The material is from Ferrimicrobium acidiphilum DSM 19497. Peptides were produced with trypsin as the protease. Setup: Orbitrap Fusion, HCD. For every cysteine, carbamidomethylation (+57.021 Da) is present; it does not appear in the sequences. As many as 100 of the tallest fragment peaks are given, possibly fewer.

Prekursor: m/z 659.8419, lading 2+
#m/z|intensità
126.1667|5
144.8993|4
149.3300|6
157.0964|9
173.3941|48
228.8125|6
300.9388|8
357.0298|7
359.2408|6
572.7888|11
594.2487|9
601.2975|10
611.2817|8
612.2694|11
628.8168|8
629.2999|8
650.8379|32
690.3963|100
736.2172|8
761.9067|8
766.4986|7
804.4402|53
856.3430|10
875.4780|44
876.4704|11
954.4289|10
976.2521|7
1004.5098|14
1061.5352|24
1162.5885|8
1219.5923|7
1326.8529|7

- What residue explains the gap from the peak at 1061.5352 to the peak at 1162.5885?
  Peak-to-peak difference 101.0533; matches threonine (T), residue mass 101.0477.

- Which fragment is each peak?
  157.10 [b2] | 359.24 [y3] | 572.79 [y11-H2O++] | 601.30 [y12-H2O++] | 611.28 [b7-H2O] | 612.27 [b7-NH3] | 629.30 [b7] | 650.84 [precursor-H2O++] | 690.40 [y6] | 804.44 [y7] | 875.48 [y8] | 1004.51 [y9] | 1061.54 [y10] | 1162.59 [y11] | 1219.59 [y12]

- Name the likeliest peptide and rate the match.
  VGTGEANPYAAIR - 99%

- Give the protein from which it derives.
  3-isopropylmalate dehydrogenase (leuB, A0A0D8FWL2), residues 282 to 294.